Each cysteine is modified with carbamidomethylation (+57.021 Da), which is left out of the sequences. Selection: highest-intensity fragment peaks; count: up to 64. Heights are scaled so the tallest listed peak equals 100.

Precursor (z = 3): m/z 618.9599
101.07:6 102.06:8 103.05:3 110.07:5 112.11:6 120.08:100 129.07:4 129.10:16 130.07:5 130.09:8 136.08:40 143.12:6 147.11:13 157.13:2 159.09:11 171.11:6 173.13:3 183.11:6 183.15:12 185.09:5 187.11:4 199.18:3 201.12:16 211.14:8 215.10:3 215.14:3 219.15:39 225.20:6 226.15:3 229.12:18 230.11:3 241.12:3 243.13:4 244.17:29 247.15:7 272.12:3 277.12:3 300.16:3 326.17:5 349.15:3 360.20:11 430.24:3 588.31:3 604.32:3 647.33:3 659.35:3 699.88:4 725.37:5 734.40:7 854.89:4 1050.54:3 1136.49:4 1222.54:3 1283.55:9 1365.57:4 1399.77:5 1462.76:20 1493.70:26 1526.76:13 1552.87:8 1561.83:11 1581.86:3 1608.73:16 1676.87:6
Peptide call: FVDPLFYEYAGTWPK + a sodium ion in place of a proton (+21.982 Da) (site open) (prob. 0.90)
Protein match: Vitellogenin 2 (vtg2, Q1MTC4)
Residues: 72-86
Protein's organism: Danio rerio
Peak assignments:
101.07 6 int AG-CO
102.06 8 ?
103.05 3 ?
110.07 5 ?
112.11 6 ?
120.08 100 imm F
129.07 4 int AG
129.10 16 y1-H2O
130.07 5 ?
130.09 8 y1-NH3
136.08 40 imm Y
143.12 6 ?
147.11 13 y1
157.13 2 ?
159.09 11 imm W
171.11 6 ?
173.13 3 ?
183.11 6 ?
183.15 12 int PL-CO
185.09 5 ?
187.11 4 int VD-CO
199.18 3 ?
201.12 16 ?
211.14 8 int PL
215.10 3 int VD
215.14 3 ?
219.15 39 a2
225.20 6 ?
226.15 3 y2-H2O
229.12 18 ?
230.11 3 int AGT
241.12 3 ?
243.13 4 ?
244.17 29 y2
247.15 7 b2
272.12 3 ?
277.12 3 ?
300.16 3 ?
326.17 5 int DPL
349.15 3 ?
360.20 11 ?
430.24 3 y3
588.31 3 y5
604.32 3 ?
647.33 3 ?
659.35 3 y6
699.88 4 ?
725.37 5 ?
734.40 7 ?
854.89 4 ?
1050.54 3 ?
1136.49 4 y9
1222.54 3 ?
1283.55 9 y10
1365.57 4 ?
1399.77 5 ?
1462.76 20 ?
1493.70 26 y12
1526.76 13 ?
1552.87 8 ?
1561.83 11 ?
1581.86 3 ?
1608.73 16 y13
1676.87 6 ?

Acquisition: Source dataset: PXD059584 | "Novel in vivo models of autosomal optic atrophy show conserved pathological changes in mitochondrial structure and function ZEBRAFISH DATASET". The sample was prepared from Danio rerio. The proteins underwent trypsin digestion. These spectra were measured on Q Exactive. The software merged each recognised isotope cluster into one peak at charge 1.